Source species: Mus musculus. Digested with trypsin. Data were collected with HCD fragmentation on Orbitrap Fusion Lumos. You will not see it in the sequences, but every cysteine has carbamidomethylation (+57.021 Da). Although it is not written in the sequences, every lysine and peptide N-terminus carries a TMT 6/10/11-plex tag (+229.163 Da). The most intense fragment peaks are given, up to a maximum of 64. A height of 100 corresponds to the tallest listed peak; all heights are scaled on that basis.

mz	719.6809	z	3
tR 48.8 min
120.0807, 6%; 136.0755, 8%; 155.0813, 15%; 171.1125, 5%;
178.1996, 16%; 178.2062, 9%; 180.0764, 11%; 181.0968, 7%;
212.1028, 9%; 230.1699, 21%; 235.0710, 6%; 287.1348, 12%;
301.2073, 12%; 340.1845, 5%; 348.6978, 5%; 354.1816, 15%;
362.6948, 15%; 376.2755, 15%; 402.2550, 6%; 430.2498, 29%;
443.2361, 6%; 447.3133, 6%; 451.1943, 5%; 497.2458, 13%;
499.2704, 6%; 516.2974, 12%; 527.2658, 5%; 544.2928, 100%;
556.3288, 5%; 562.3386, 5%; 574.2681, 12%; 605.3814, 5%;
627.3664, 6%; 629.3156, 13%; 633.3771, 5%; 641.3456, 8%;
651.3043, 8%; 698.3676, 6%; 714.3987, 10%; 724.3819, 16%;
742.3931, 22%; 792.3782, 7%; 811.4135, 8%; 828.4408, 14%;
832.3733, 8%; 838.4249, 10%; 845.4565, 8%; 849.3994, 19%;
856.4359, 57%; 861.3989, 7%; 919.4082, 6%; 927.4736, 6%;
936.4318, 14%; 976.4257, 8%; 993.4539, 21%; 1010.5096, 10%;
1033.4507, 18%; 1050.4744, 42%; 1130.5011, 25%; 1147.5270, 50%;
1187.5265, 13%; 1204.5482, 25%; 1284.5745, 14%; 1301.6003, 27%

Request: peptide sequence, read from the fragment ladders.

The precursor ion (m/z 719.6809, charge 3+) has a neutral mass of 2156.021 Da.

Stepping through the y ions from the C-terminus, beginning from water plus a proton (19.018):
y ion 287.1348: +268.1170 = a gap that may be H + M (this step gives no order)
y ion 443.2361: +156.1013 = R
y ion 629.3156: +186.0795 = W
y ion 792.3782: +163.0626 = Y
y ion 849.3994: +57.0212 = G
y ion 936.4318: +87.0324 = S
y ion 993.4539: +57.0221 = G
y ion 1050.4744: +57.0205 = G
y ion 1147.5270: +97.0526 = P
y ion 1204.5482: +57.0212 = G
y ion 1301.6003: +97.0521 = P
From the final y ion to the whole peptide (MH+): 855.43 = a gap of unknown composition

Stepping through the b ions from the N-terminus, beginning from a proton (1.007):
b1 301.2073: +300.2000 = A with the terminal +229.16
b2 430.2498: +129.0425 = E
b3 544.2928: +114.0430 = N
b4 641.3456: +97.0528 = P
b5 742.3931: +101.0475 = T
b6 856.4359: +114.0428 = N
b8 1010.5096: +154.0737 = a gap that may be G + P (this step gives no order)

Putting the steps together: AENPTNPGPGGSGYWR(268.1170 Da). This is not a full sequence.

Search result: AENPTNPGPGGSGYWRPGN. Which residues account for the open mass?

Gap 268.1170 -> PGN (268.117)
Whole peptide: calculated 2156.024 Da, measured 2156.021.

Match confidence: very strong, 99%
Peak labels:
136.0755,Imm-Y
155.0813,int PG
212.1028,int NP
230.1699,whole tag
287.1348,y3
301.2073,b1
402.2550,a2
430.2498,b2
443.2361,y4
516.2974,a3
527.2658,b3-17
544.2928,b3
574.2681,y11^2+
629.3156,y5
641.3456,b4
651.3043,y13^2+
714.3987,a5
724.3819,b5-18
742.3931,b5
792.3782,y6
828.4408,a6
832.3733,y7-17
838.4249,b6-18
849.3994,y7
856.4359,b6
919.4082,y8-17
936.4318,y8
976.4257,y9-17
993.4539,y9
1010.5096,b8
1033.4507,y10-17
1050.4744,y10
1130.5011,y11-17
1147.5270,y11
1187.5265,y12-17
1204.5482,y12
1284.5745,y13-17
1301.6003,y13